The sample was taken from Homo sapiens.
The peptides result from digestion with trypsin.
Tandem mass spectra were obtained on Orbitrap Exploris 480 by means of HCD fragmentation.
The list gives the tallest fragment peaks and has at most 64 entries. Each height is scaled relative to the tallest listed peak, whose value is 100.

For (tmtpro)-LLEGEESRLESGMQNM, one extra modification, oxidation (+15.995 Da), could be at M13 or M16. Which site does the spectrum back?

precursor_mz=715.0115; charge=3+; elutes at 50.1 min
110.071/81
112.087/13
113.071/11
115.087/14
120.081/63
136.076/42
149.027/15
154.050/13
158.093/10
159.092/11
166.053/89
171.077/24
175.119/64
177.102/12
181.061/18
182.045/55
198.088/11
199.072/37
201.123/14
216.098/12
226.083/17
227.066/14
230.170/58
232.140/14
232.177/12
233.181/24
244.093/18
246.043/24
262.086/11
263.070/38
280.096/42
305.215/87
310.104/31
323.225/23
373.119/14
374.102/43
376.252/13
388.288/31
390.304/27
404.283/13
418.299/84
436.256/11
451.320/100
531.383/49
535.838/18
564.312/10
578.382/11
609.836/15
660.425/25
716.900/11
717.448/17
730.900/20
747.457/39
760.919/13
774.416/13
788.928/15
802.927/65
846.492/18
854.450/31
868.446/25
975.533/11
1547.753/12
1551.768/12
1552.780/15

The ion evidence from y1 at 166.053, y2 at 280.096 and b13++ at 868.446 matches a modified M16 and not a modification on M13. M16 is the site: (tmtpro)-LLEGEESRLESGMQNM(ox).

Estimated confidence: firm, 99%
Annotated peaks:
| m/z | ion |
|---|---|
| 166.053 | y1 |
| 280.096 | y2 |
| 418.299 | b1 |
| 531.383 | b2 |
| 660.425 | b3 |
| 717.448 | b4 |
| 846.492 | b5 |
| 975.533 | b6 |
| 609.836 | b8++ |
| 730.900 | b10++ |
| 774.416 | b11++ |
| 802.927 | b12++ |
| 868.446 | b13++ |
| 216.098 | y2-CH4SO |
| 262.086 | y2-H2O |
| 263.070 | y2-NH3 |
| 390.304 | a1 |
| 112.087 | imm(R-NH3) |
| 305.215 | intact tag |